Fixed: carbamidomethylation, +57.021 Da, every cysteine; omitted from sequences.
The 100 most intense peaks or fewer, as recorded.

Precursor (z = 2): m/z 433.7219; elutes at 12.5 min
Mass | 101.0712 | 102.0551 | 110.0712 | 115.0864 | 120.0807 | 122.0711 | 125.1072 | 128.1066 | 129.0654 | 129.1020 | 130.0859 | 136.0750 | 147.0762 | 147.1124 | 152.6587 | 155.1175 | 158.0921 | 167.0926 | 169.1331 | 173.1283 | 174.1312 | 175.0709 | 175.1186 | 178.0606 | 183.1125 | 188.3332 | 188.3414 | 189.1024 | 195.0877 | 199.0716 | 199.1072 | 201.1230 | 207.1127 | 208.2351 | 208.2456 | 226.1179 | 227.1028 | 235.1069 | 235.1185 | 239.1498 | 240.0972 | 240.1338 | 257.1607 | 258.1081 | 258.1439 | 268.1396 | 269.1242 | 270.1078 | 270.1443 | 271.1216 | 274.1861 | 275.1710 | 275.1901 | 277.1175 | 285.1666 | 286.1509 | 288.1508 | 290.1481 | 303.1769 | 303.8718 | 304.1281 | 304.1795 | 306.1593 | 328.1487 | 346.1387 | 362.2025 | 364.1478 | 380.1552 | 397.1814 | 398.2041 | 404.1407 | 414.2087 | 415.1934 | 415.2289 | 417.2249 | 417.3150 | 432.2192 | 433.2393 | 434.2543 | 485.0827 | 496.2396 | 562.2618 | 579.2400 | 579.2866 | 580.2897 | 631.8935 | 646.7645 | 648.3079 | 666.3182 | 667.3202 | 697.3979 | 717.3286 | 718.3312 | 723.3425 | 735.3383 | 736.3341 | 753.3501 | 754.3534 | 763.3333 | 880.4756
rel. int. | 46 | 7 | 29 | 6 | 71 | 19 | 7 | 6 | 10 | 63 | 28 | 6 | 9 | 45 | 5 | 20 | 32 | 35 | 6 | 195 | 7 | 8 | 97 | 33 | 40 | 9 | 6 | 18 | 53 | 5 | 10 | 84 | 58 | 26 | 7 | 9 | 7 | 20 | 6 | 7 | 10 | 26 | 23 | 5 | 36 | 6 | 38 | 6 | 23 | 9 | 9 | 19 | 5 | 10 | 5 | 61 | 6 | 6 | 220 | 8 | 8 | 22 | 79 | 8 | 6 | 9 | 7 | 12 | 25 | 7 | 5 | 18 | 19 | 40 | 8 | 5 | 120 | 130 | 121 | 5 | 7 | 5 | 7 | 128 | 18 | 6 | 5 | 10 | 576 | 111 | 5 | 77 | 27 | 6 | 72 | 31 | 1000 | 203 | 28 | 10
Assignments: y1 at 175.1186; y2 at 303.1769; y4 at 579.2866; y4(2+) at 290.1481; y5 at 666.3182; y6 at 753.3501; b2 at 201.1230; y1-NH3 at 158.0921; y2-H2O at 285.1666; y2-NH3 at 286.1509; y3-H2O at 414.2087; y3-NH3 at 415.1934; y4-NH3 at 562.2618; y5-H2O at 648.3079; y6-H2O at 735.3383; b2-H2O at 183.1125; b3-H2O at 270.1443; a2 at 173.1283; internal SS-CO at 147.0762; internal SS at 175.0709; internal SF-CO at 207.1127; internal SF at 235.1069; internal EQ-H2O at 240.0972; internal EQ at 258.1081; internal FE at 277.1175; internal SFE-H2O at 346.1387; internal SFE at 364.1478; imm. Q at 101.0712; imm. E at 102.0551; imm. F at 120.0807; a2 isotope at 174.1312; y2 isotope at 304.1795; y4 isotope at 580.2897; y5 isotope at 667.3202; y6 isotope at 754.3534
Candidate peptides:
1) ISSFEQR 0.99
Mods: none; Chemical formula: C37H59N11O13; Share of listed intensity explained: 69%; Backbone bonds with an ion: 5 of 6; Measured neutral mass: 865.429 Da; Order taken from the database: F4-E5

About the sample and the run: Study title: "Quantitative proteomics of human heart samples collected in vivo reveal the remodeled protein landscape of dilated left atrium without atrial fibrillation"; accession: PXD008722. The origin of the sample is Homo sapiens. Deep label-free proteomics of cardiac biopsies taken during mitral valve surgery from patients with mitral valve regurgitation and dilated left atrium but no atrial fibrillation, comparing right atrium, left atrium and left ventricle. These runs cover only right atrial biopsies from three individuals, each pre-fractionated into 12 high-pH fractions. Sample conditions: material: right atrium biopsy; clinical group: mitral valve regurgitation; fraction: 8. Peptides were produced with trypsin as the protease. Spectra from Q Exactive, fragmentation method HCD.